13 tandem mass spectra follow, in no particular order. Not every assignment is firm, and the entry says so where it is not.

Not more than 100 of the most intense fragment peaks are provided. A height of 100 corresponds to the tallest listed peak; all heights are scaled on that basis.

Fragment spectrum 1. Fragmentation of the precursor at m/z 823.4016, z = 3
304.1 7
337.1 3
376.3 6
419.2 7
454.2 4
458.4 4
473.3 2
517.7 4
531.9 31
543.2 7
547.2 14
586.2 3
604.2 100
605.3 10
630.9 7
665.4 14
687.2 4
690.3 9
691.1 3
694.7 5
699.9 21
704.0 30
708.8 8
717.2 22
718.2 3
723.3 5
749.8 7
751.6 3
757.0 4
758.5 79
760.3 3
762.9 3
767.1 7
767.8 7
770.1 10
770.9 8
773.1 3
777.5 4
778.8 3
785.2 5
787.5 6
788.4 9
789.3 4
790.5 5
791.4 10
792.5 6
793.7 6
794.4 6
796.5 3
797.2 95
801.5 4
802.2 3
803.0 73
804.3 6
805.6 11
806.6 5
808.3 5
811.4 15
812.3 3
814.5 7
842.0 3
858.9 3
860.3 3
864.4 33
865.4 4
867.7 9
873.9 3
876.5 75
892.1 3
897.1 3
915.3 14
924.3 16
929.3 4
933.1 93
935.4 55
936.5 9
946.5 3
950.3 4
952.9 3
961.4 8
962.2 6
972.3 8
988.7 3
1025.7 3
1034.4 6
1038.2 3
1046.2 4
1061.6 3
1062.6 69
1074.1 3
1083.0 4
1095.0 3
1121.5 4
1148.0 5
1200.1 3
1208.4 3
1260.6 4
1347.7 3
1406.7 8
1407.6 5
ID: (tmt)-AEQENNFPTSSVAFLGQDER
Probability: 99%
Alternatives: none
Formula: C103[13C]4H163N28[15N]O38 | Precursor mass error: +0.5 ppm | Backbone bonds with an ion: 11 of 19
What each peak is:
304.1 y(2)
419.2 y(3)
531.9 b(7)²⁺
547.2 y(4)
586.2 y(5)-H2O
604.2 y(5)
605.3 y(5)+i
665.4 b(10)-H2O²⁺
704.0 y(13)²⁺
717.2 y(6)
718.2 y(6)+i
758.5 b(12)-H2O²⁺
777.5 y(14)²⁺
803.0 b(13)²⁺
864.4 y(7)
865.4 y(7)+i
876.5 b(14)²⁺
915.3 b(6)
933.1 b(15)²⁺
935.4 y(8)
936.5 y(8)+i
961.4 b(16)²⁺
1062.6 b(7)
1121.5 y(10)
1260.6 b(9)
1347.7 b(10)
1406.7 y(13)
1407.6 y(13)+i

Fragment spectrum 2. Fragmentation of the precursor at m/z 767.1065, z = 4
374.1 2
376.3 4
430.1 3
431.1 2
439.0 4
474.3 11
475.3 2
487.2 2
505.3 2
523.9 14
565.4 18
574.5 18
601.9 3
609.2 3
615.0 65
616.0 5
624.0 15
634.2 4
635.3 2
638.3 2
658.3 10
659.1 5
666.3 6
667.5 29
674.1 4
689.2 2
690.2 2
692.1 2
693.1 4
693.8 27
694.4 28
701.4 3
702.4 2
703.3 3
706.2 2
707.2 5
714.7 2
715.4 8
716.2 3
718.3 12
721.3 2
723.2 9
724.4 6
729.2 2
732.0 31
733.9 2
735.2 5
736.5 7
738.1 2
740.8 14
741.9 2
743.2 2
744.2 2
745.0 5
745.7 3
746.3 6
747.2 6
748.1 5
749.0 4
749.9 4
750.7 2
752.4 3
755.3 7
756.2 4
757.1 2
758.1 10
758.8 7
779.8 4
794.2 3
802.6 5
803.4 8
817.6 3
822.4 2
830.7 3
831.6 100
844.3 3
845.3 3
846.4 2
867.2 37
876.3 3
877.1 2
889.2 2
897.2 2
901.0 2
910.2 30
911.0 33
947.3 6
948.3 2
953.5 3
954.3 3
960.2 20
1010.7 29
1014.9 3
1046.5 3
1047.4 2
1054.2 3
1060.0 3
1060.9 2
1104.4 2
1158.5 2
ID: (tmt)-EQFIEAVTVSAGDEEEDEDGPREER
Probability: 99%
Alternatives: none
Formula: C124[13C]4H198N33[15N]O53 | Precursor mass error: +0.7 ppm | Backbone bonds with an ion: 6 of 24
What each peak is:
474.3 b(6)²⁺
523.9 b(7)²⁺
574.5 b(8)²⁺
624.0 b(9)²⁺
667.5 b(10)²⁺
831.6 y(14)²⁺
867.2 y(15)²⁺
910.2 y(16)²⁺
960.2 y(17)²⁺
1010.7 y(18)²⁺
1046.5 b(7)
1047.4 b(7)+i

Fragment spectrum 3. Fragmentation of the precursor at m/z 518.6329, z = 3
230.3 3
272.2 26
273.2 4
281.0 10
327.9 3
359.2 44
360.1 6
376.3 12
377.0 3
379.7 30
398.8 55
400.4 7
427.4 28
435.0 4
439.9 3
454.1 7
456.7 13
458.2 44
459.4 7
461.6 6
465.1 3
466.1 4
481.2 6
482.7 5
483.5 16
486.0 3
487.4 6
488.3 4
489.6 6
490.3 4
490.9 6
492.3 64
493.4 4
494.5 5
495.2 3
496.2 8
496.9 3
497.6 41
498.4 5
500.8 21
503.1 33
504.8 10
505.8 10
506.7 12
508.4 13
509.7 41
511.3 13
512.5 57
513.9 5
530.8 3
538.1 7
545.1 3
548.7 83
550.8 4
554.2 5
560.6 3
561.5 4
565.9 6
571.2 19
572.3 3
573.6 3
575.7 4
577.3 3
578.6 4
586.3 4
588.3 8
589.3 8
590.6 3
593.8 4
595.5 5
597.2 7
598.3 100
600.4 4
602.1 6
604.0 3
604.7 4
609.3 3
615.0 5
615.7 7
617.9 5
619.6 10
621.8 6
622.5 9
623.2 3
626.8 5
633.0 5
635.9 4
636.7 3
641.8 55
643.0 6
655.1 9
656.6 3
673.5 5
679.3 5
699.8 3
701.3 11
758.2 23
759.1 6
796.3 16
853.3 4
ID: (tmt)-SAEALGPGALVSPR
Probability: 99%
Alternatives: none
Formula: C65[13C]4H117N18[15N]O21 | Precursor mass error: -0.5 ppm | Backbone bonds with an ion: 9 of 13
What each peak is:
272.2 y(2)
359.2 y(3)
398.8 y(8)²⁺
427.4 y(9)²⁺
456.7 b(8)²⁺
458.2 y(4)
492.3 b(9)²⁺
512.5 prec-H2O³⁺
548.7 b(10)²⁺
571.2 y(5)
572.3 y(5)+i
588.3 b(4)
589.3 b(11)-H2O²⁺
598.3 b(11)²⁺
619.6 y(13)²⁺
641.8 b(12)²⁺
701.3 b(5)
758.2 b(6)
759.1 b(6)+i
796.3 y(8)
853.3 y(9)

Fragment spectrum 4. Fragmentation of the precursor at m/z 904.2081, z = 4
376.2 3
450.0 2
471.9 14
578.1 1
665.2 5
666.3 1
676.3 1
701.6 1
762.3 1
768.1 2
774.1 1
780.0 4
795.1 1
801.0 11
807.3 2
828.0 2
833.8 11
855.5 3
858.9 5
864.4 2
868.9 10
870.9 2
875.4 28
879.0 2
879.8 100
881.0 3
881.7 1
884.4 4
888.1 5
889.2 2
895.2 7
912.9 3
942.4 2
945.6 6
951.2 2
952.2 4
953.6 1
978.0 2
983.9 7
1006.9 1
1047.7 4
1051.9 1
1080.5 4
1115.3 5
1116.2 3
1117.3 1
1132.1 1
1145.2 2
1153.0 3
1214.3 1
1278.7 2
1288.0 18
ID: (tmt)-ANK(tmt)TS(ph)PTSGEGTRPGGIIHVYGDDSSDK(tmt)
Probability: 70%
Alternatives: (tmt)-ANK(tmt)T(ph)SPTSGEGTRPGGIIHVYGDDSSDK(tmt) (15%); (tmt)-ANK(tmt)TSPTS(ph)GEGTRPGGIIHVYGDDSSDK(tmt) (10%)
Positional isomers that this scan does not fully resolve.
What each peak is, assuming the first:
376.2 y(1)
471.9 b(5)-H3PO4²⁺
665.2 y(4)
666.3 y(4)+i
768.1 b(19)-H3PO4³⁺
801.0 b(20)-H3PO4³⁺ or b(19)³⁺
833.8 b(20)³⁺
864.4 b(13)-H3PO4²⁺
879.8 prec-H3PO4⁴⁺
895.2 y(6)
942.4 b(5)-H3PO4
952.2 y(7)
1115.3 y(8)
1116.2 y(8)+i
1288.0 y(23)²⁺

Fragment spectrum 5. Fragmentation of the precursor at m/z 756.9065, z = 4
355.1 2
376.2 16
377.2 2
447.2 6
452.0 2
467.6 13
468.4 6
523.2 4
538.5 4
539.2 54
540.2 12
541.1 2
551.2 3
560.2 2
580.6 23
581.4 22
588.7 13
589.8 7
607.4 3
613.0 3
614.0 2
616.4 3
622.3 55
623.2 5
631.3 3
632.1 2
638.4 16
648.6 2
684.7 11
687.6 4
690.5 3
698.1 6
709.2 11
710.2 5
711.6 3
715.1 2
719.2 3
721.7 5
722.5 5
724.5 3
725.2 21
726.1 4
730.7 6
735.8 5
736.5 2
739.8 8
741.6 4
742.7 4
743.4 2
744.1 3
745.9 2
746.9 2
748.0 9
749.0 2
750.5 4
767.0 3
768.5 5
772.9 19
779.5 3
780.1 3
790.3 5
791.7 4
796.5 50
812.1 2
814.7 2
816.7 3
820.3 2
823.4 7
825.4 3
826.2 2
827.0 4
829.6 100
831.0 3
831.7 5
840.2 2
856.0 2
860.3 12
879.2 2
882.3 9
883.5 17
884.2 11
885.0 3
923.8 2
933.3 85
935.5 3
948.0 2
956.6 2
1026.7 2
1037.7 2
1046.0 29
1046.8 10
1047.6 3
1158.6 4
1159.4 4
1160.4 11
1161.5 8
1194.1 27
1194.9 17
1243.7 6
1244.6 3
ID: (tmt)-RVSGGSGSSSSPFLDLTPEPGAAVYK(tmt)
Probability: 90%
Alternatives: none
Formula: C128[13C]8H216N32[15N]2O43 | Precursor mass error: -0.0 ppm | Backbone bonds with an ion: 7 of 25
What each peak is:
376.2 y(1)
377.2 y(1)+i
467.6 y(7)²⁺
539.2 y(2)
540.2 y(2)+i
638.4 y(3) or b(12)²⁺
709.2 y(4)
710.2 y(4)+i
882.3 b(16)²⁺
933.3 b(17)²⁺
1046.0 b(19)²⁺
1160.4 y(9) or b(11)-H2O
1194.1 b(23)²⁺

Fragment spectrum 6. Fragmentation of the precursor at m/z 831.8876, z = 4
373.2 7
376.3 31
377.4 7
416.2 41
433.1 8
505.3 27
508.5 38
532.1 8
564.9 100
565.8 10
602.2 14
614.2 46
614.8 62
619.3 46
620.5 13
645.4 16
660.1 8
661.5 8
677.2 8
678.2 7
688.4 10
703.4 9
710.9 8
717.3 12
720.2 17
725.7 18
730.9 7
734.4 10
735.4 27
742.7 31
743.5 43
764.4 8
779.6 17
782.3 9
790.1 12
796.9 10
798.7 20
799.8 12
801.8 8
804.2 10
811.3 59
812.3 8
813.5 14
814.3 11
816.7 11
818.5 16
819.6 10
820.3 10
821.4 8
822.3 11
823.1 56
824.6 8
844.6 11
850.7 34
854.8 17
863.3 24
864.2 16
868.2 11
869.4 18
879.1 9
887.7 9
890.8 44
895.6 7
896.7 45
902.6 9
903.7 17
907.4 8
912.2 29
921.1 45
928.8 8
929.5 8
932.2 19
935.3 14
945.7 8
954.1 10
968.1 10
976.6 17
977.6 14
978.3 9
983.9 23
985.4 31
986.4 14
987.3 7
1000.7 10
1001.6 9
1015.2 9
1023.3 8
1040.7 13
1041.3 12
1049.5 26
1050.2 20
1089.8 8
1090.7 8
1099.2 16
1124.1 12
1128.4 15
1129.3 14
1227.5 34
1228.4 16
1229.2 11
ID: (tmt)-WPPEEFLVQEDEQDNC(cam)EETTNEK(tmt)
Probability: 99%
Alternatives: none
Formula: C137[13C]8H216N32[15N]2O53S | Precursor mass error: +0.9 ppm | Backbone bonds with an ion: 10 of 22
What each peak is:
376.3 y(1)
377.4 y(1)+i
416.2 b(1)
505.3 y(2)
619.3 y(3)
620.5 y(3)+i
863.3 y(12)²⁺
921.1 y(13)²⁺
928.8 b(13)²⁺
985.4 y(14)²⁺
1049.5 y(15)²⁺
1099.2 y(16)²⁺
1227.5 b(8)
1228.4 b(8)+i

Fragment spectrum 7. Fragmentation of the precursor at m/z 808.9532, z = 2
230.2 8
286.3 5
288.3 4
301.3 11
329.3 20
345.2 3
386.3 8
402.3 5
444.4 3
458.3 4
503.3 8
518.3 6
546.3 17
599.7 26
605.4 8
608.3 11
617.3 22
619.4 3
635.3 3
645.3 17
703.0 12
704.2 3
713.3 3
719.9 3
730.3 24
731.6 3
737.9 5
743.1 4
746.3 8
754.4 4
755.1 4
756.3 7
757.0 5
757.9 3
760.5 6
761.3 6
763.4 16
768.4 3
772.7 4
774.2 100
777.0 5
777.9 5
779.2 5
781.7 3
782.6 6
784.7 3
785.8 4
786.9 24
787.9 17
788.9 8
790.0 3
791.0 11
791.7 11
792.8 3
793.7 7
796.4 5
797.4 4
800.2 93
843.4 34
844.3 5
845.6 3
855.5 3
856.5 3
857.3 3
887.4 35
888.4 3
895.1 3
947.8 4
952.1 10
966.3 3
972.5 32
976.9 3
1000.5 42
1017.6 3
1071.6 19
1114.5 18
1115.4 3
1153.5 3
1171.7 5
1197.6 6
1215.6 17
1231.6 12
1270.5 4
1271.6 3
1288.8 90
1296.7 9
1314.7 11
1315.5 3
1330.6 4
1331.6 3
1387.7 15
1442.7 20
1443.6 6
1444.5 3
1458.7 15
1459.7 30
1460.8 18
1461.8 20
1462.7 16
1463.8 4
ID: (tmt)-VGC(cam)VELLNTVQR
Probability: 99%
Alternatives: none
Formula: C66[13C]4H122N19[15N]O21S | Precursor mass error: -0.0 ppm | Backbone bonds with an ion: 11 of 11
What each peak is:
301.3 a(1)
329.3 b(1)
386.3 b(2)
402.3 y(3)
503.3 y(4)
518.3 a(3)
546.3 b(3)
617.3 y(5)
645.3 b(4)
713.3 y(6)-NH3
730.3 y(6)
746.3 a(5)
756.3 b(5)-H2O
774.2 b(5)
800.2 prec-H2O²⁺
843.4 y(7)
844.3 y(7)+i
887.4 b(6)
888.4 b(6)+i
972.5 y(8)
1000.5 b(7)
1071.6 y(9)
1114.5 b(8)
1115.4 b(8)+i
1197.6 b(9)-H2O
1215.6 b(9)
1231.6 y(10)
1288.8 y(11)
1296.7 b(10)-H2O
1314.7 b(10)
1315.5 b(10)+i
1442.7 b(11)
1443.6 b(11)+i

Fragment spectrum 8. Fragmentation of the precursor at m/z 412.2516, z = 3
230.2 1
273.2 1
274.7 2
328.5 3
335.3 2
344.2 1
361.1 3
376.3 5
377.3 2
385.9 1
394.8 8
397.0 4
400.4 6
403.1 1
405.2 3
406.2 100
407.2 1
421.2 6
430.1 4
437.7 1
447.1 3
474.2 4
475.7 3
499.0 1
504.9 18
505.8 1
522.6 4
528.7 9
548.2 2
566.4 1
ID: (tmt)-TQDLTAK(tmt)
Probability: 80%
Alternatives: another sequence or form (20%)
What each peak is:
376.3 y(1)
377.3 y(1)+i
394.8 b(5)²⁺
406.2 prec-H2O³⁺
421.2 b(6)-H2O²⁺
447.1 y(2)

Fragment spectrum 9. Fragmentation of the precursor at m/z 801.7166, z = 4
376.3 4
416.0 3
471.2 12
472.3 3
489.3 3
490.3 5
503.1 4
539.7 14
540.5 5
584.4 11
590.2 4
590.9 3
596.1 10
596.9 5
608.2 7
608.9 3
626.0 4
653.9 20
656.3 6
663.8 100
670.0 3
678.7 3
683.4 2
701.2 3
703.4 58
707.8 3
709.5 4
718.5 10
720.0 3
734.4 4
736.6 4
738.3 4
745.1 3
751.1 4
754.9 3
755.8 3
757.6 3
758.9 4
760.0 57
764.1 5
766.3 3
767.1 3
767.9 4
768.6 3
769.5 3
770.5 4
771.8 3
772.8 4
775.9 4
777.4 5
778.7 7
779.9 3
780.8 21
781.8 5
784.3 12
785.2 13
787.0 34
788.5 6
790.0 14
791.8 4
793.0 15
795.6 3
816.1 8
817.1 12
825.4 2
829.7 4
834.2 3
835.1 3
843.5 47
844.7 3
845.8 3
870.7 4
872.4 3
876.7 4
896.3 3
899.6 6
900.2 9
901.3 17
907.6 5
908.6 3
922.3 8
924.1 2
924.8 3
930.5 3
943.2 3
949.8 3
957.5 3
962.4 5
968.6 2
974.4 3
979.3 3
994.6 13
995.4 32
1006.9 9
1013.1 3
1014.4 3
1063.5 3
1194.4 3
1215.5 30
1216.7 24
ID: (tmt)-NLPFYDVLDVLIK(tmt)PTSLVQSSIQR
Probability: 99%
Alternatives: none
Formula: C142[13C]8H245N33[15N]2O41 | Precursor mass error: +0.1 ppm | Backbone bonds with an ion: 13 of 23
What each peak is:
503.1 y(4)
539.7 b(7)²⁺
590.2 y(5)
653.9 b(9)²⁺
703.4 b(10)²⁺ or y(17)-H2O³⁺
718.5 y(6)
760.0 b(11)²⁺
780.8 y(19)³⁺
787.0 y(12)²⁺
843.5 y(13)²⁺
900.2 y(14)²⁺
930.5 y(8)
979.3 b(6)
995.4 b(13)²⁺
1006.9 y(16)²⁺
1215.5 y(11)

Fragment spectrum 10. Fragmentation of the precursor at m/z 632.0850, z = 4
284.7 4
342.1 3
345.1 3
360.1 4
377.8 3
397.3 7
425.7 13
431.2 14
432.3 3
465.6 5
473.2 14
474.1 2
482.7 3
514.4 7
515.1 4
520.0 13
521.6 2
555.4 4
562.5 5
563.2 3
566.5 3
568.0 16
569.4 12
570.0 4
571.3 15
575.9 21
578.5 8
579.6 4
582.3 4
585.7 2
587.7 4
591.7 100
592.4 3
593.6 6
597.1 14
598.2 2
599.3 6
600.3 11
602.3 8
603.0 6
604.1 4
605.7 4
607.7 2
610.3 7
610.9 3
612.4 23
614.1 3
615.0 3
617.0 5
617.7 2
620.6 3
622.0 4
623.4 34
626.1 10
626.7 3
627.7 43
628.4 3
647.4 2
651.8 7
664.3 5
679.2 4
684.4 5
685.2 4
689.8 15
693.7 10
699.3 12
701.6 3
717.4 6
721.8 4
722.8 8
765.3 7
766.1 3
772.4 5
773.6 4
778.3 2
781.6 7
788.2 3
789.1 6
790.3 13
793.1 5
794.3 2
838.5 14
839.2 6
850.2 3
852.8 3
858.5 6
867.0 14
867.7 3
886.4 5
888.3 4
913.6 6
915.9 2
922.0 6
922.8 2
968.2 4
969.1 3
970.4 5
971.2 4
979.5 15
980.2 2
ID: (tmt)-DQPLAVDRVPGPSNGPQHAQGR
Probability: 99%
Alternatives: none
Formula: C104[13C]4H174N35[15N]O34 | Precursor mass error: +0.4 ppm | Backbone bonds with an ion: 11 of 21
What each peak is:
345.1 b(1)
360.1 y(3)
425.7 y(8)²⁺
431.2 y(4)
432.3 y(4)+i
473.2 b(2)
474.1 b(2)+i
520.0 y(15)³⁺
568.0 y(5)
591.7 y(17)³⁺
612.4 b(9)²⁺
627.7 prec-H2O⁴⁺
689.8 b(11)²⁺
699.3 b(18)³⁺
838.5 b(14)²⁺
867.0 b(15)²⁺
979.5 b(17)²⁺

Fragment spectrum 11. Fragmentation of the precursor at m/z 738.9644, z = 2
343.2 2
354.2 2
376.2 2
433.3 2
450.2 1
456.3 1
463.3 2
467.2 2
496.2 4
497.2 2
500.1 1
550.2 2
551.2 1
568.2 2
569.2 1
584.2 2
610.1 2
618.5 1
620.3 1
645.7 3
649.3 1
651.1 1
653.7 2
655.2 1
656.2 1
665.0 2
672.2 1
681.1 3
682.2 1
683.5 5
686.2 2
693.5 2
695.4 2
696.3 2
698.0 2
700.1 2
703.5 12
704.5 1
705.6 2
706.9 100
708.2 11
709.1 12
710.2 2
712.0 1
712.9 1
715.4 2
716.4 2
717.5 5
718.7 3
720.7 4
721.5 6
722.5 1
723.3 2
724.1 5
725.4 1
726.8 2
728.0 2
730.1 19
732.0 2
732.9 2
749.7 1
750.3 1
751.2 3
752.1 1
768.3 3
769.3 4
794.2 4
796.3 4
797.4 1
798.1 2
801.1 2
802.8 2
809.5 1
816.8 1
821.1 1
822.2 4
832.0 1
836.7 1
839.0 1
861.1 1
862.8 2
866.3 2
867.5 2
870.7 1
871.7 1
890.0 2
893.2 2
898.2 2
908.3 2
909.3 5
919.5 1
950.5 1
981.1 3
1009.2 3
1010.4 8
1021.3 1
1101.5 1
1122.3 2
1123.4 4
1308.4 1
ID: (tmt)-LLQVIAM(ox)SK(tmt)
Probability: 90%
Alternatives: none
Formula: C61[13C]8H123N13[15N]2O17S | Precursor mass error: -0.6 ppm | Backbone bonds with an ion: 4 of 8
What each peak is:
376.2 y(1)
584.2 b(3)
681.1 y(4)
682.2 y(4)+i
730.1 prec-H2O²⁺
794.2 y(5)
796.3 b(5)
797.4 b(5)+i

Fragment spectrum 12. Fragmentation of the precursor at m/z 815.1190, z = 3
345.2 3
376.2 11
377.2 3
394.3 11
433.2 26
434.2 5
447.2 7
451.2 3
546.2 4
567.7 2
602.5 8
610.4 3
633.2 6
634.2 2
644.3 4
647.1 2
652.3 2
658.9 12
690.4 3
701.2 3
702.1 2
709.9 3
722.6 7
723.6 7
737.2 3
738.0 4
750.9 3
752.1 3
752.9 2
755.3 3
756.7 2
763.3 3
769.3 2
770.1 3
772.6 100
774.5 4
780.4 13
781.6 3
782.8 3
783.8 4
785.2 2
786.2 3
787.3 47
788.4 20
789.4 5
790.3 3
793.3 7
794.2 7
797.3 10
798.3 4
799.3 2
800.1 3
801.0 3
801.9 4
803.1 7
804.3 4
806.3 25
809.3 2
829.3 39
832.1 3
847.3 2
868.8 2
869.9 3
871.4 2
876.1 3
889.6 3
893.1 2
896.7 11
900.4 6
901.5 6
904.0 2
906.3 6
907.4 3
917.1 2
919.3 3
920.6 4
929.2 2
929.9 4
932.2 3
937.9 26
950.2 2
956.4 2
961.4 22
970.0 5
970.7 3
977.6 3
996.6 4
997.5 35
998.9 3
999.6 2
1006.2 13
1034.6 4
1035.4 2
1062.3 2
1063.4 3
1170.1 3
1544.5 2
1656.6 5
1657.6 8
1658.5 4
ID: (tmt)-ELWMDNNALQVLPGSIGK(tmt)
Probability: 99%
Alternatives: none
Formula: C104[13C]8H181N25[15N]2O31S | Precursor mass error: +0.2 ppm | Backbone bonds with an ion: 10 of 17
What each peak is:
376.2 y(1)
377.2 y(1)+i
394.3 y(6)²⁺
433.2 y(2)
434.2 y(2)+i
546.2 y(3)
602.5 b(8)²⁺
633.2 y(4)
634.2 y(4)+i
658.9 b(9)²⁺
690.4 y(5)
772.6 b(11)²⁺
787.3 y(6)
788.4 y(6)+i
829.3 b(12)²⁺
900.4 y(7)
997.5 b(16)-H2O²⁺
999.6 y(8)
1006.2 b(16)²⁺

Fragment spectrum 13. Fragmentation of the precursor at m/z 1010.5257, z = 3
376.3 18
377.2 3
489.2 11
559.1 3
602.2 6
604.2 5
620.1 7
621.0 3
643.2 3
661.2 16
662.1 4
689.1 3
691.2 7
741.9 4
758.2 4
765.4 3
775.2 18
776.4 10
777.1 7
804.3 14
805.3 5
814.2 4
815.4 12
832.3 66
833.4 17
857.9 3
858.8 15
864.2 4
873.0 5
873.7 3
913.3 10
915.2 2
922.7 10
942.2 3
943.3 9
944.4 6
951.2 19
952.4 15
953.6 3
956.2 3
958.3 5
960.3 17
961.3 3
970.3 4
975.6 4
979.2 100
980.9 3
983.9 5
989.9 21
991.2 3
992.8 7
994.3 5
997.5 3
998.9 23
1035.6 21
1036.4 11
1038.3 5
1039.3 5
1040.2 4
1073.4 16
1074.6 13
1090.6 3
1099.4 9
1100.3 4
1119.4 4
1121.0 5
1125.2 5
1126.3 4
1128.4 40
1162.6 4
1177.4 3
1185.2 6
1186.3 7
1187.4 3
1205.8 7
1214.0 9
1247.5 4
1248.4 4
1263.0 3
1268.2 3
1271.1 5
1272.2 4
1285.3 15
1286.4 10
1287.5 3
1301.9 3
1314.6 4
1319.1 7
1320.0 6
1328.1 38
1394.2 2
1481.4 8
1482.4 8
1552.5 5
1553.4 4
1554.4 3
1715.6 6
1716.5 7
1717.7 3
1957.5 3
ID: (tmt)-C(cam)MVALFSSC(cam)PVAYQILQGNGDLK(tmt)
Probability: 99%
Alternatives: none
Formula: C128[13C]8H219N31[15N]2O38S3 | Precursor mass error: -1.2 ppm | Backbone bonds with an ion: 17 of 22
What each peak is:
376.3 y(1)
377.2 y(1)+i
489.2 y(2)
602.2 b(3)-H2O
604.2 y(3)
620.1 b(3)
621.0 b(3)+i
661.2 y(4)
662.1 y(4)+i
691.2 b(4)
758.2 y(5)-NH3
775.2 y(5)
776.4 y(5)+i
804.3 b(5)
805.3 b(5)+i
814.2 y(6)-H2O
815.4 y(13)-H2O²⁺ or y(6)-NH3
832.3 y(6)
833.4 y(6)+i
858.8 b(13)²⁺
873.0 y(14)²⁺
913.3 b(14)-H2O²⁺
922.7 b(14)²⁺
943.3 y(7)-NH3
944.4 y(7)-NH3+i
951.2 b(6)
960.3 y(7)
961.3 y(7)+i
979.2 b(15)²⁺
1035.6 b(16)²⁺
1038.3 b(7)
1073.4 y(8)
1099.4 b(17)²⁺
1128.4 b(18)²⁺
1214.0 b(20)²⁺
1285.3 b(9)
1286.4 b(9)+i
1314.6 y(10)
1328.1 b(22)²⁺
1552.5 b(12)
1553.4 b(12)+i
1715.6 b(13)
1716.5 b(13)+i

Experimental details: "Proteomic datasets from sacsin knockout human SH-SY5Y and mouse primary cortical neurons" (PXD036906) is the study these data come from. The sample was sourced from Mus musculus. The protein sample was treated with trypsin for digestion. Fragmented by CID. Expect fragment mass errors of up to 0.5 m/z.